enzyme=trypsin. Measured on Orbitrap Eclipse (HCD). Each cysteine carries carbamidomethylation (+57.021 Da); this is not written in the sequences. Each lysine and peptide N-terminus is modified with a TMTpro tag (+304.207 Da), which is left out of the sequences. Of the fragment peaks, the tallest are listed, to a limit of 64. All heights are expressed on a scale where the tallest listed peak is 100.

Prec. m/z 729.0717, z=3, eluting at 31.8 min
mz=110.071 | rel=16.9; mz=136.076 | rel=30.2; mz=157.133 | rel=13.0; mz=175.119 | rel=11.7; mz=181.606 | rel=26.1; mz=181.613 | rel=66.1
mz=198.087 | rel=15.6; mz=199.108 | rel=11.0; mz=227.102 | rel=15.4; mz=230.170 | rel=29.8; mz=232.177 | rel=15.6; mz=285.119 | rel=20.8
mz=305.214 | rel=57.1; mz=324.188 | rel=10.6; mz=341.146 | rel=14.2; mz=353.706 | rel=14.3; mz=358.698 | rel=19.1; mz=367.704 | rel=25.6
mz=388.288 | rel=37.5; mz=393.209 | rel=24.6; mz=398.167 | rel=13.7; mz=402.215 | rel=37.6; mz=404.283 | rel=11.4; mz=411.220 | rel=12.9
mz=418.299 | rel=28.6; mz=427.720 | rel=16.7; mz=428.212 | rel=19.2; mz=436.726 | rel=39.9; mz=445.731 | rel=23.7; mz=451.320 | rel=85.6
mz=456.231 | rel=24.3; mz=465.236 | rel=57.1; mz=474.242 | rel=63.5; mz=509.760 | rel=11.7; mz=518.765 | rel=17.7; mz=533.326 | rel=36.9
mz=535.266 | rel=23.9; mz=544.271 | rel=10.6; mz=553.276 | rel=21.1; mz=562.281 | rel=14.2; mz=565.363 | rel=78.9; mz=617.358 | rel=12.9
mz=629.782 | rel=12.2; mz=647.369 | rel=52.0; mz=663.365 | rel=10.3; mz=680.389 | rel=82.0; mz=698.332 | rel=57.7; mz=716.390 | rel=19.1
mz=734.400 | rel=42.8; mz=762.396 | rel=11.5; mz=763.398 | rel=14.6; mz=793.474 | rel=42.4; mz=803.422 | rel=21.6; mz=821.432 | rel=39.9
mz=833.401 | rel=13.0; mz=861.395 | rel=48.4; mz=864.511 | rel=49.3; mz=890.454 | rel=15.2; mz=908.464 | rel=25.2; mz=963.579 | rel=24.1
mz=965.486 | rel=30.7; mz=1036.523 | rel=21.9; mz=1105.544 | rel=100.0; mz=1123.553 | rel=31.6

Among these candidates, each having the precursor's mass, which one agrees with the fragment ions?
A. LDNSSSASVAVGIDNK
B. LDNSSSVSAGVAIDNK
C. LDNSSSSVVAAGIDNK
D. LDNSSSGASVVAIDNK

Best fit: D

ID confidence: 99%
Interpreted peaks: y1+ 451.320, y2+ 565.363, y3+ 680.389, y4+ 793.474, y5+ 864.511, y6+ 963.579, b1+ 418.299, b2+ 533.326, b3+ 647.369, b4+ 734.400, b5+ 821.432, b6+ 908.464, b7+ 965.486, b8+ 1036.523, b9+ 1123.553, y3-NH3+ 663.365, b4-H2O+ 716.390, b5-H2O+ 803.422, b6-H2O+ 890.454, b9-H2O+ 1105.544, cleaved tag 305.214